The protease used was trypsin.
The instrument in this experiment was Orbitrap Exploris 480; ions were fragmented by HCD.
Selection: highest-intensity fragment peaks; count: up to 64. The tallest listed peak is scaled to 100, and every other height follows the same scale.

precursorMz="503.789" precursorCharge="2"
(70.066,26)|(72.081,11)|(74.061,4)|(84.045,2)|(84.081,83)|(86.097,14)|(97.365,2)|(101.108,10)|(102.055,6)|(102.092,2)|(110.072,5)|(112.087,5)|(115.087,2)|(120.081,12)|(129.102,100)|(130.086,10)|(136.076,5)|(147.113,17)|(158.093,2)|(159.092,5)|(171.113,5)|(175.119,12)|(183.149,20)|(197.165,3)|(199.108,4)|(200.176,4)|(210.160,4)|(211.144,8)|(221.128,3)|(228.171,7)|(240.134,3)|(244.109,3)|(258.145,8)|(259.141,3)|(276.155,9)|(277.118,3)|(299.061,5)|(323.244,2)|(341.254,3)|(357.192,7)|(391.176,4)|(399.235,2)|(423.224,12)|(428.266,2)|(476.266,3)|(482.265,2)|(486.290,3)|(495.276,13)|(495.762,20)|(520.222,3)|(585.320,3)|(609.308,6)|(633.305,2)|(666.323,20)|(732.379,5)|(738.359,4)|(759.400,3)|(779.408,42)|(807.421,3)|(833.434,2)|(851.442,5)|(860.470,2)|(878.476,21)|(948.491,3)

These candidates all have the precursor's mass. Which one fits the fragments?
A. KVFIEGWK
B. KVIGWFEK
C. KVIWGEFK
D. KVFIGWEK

The answer is B, KVIGWFEK.

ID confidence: 99%
Peak identities: 129.102 is y(1)-H2O, 84.081 is K-NH3 immonium, 779.408 is y(6), 878.476 is y(7), 666.323 is y(5), 147.113 is y(1), 86.097 is L/I immonium, 495.276 is parent-NH3++, 423.224 is y(3), 120.081 is F immonium, 72.081 is V immonium, 130.086 is y(1)-NH3, 101.108 is a(1), 276.155 is y(2), 258.145 is y(2)-H2O, 211.144 is b(2)-NH3, 228.171 is b(2), 357.192 is internal-IGW, 609.308 is y(4), 102.055 is E immonium, 159.092 is W immonium, 200.176 is a(2), 391.176 is internal-GWF, 210.160 is b(2)-H2O, 341.254 is b(3), 520.222 is internal-GWFE, 860.470 is b(7), 323.244 is b(3)-H2O, 84.045 is E-H2O immonium
Likely also present: RIEWFTR [z=2] - 175.119 is y(1), 399.235 is b(3), 732.379 is b(5), 738.359 is y(5), 833.434 is b(6), 851.442 is y(6)